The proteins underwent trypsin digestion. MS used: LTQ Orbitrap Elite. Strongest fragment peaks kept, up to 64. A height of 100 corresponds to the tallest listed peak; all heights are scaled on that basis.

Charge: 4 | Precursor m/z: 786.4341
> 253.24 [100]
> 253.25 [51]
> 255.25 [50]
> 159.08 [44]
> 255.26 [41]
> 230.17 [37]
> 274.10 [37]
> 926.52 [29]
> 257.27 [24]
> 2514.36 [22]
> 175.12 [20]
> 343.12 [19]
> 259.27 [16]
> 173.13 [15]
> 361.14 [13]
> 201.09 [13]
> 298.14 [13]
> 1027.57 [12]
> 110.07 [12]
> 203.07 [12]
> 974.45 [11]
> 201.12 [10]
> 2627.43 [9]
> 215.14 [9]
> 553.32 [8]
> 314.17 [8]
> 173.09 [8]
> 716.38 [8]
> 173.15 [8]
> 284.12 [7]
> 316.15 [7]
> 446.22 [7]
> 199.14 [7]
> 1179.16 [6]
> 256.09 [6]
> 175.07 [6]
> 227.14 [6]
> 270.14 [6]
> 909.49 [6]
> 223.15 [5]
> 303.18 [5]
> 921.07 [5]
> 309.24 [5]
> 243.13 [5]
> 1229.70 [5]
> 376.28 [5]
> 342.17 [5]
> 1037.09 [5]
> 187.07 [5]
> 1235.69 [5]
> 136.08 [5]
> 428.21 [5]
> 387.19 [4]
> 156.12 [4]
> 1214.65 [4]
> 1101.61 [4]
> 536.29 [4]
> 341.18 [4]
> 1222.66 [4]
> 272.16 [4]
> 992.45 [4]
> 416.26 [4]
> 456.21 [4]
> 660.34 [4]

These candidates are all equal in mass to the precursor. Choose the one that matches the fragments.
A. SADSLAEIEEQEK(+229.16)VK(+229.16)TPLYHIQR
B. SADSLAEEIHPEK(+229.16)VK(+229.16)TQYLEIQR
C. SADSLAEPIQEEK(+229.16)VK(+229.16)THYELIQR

A, SADSLAEIEEQEK(+229.16)VK(+229.16)TPLYHIQR. A count of matched b and y ions gives 11 for A, 6 for B and 6 for C.

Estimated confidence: secure
Ion assignments:
y1 +R	175.12
y2 +Q	303.18
y3 +I	416.26
y4 +H	553.32
y5 +Y	716.38
y7 +PL	926.52
y8 +T	1027.57
y11^2 +K(+229.16)VK(+229.16)	921.07
b2 +SA	159.08
b3 +D	274.10
b4 +S	361.14
y4-NH3	536.29
y7-NH3	909.49
b3-H2O	256.09
b4-H2O	343.12
b5-H2O	456.21
int SLA	272.16
int DSL-H2O	298.14
int LAE	314.17
int DSL	316.15
int ADSL	387.19
immonium H	110.07
immonium Y	136.08
intact tag	230.17